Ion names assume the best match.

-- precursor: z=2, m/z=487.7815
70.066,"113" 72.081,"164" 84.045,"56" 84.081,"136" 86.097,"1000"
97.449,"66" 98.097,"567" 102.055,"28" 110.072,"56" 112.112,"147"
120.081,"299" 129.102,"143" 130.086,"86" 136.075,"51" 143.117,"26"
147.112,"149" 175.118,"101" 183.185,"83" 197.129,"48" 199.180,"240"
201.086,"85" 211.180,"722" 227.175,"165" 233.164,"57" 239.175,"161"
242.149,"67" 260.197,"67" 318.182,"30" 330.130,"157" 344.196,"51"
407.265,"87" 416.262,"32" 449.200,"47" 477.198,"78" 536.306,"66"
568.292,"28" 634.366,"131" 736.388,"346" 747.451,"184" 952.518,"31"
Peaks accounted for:
  86.10 L/I immonium
  211.18 a2
  736.39 y6
  120.08 F immonium
  72.08 V immonium
  239.18 b2
  330.13 AEE internal
  147.11 y1
  112.11 a1
  129.10 y1-H2O
  84.08 K-NH3 immonium
  407.27 y3
  130.09 y1-NH3
  201.09 AE internal
  477.20 AEEF internal
  260.20 y2
  536.31 y4
  84.05 E-H2O immonium
  102.06 E immonium
  568.29 b5
Rank 1: [+26.0157]-IVAEEFLK, probability 0.85
Mods: an acetaldehyde adduct on the N-terminus
Theoretical neutral mass: 973.5484 Da
Error: +0.0 ppm
Intensity explained: 65%
Cleavages seen: 5 of 7
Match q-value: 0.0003
Source protein: Actin-related protein 2/3 complex subunit 4 (Arpc4, P59999)
Residues: 159-166
Taxon: Mus musculus

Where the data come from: The sample analysed here came from Mus musculus. Experimental condition: material: whole brain lysate immunoprecipitate; treatment: control IgG IP; extract: gel plug in-gel tryptic digest. Digestion was done with trypsin. Spectrometer: Q Exactive Plus.